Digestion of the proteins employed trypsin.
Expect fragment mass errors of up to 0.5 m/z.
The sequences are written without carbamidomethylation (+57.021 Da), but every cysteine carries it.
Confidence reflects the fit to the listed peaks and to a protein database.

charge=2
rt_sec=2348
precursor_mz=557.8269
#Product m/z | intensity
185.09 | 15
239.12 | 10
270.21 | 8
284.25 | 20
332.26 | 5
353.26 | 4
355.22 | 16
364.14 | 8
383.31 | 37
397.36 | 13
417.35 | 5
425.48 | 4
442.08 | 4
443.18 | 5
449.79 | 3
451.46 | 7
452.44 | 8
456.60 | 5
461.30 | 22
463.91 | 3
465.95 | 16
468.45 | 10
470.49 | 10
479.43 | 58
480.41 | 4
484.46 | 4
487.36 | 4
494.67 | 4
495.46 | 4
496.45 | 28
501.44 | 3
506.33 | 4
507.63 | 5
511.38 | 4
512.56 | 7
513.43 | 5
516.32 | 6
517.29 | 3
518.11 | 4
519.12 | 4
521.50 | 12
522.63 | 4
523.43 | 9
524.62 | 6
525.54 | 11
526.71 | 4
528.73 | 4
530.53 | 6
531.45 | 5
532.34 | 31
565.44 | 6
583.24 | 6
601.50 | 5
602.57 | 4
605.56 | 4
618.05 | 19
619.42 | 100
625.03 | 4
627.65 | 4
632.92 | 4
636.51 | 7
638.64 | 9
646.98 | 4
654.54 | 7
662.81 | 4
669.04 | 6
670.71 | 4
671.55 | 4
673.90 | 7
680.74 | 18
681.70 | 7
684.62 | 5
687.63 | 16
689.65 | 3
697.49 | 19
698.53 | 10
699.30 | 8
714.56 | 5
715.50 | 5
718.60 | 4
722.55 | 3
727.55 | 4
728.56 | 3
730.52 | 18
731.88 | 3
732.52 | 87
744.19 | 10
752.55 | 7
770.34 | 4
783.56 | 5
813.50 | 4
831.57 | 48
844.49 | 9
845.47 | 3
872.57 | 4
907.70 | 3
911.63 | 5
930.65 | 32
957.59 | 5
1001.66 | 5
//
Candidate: IAVVLSAEQGK, probability 0.99
Modified residues: none | Chemical formula: C49H87N13O16 | Precursor error: -0.1 ppm | Share of listed intensity explained: 46% | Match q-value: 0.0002 | Residues whose order the peaks leave open: G10-K11
Fragment assignments: 332.26 -> y3; 461.30 -> y4; 532.34 -> y5; 619.42 -> y6; 732.52 -> y7; 831.57 -> y8; 930.65 -> y9; 465.95 -> y9^2+; 1001.66 -> y10; 185.09 -> b2; 284.25 -> b3; 383.31 -> b4; 496.45 -> b5; 654.54 -> b7; 783.56 -> b8; 911.63 -> b9; 813.50 -> y8-H2O; 565.44 -> b6-H2O; 636.51 -> b7-H2O; 468.45 -> a5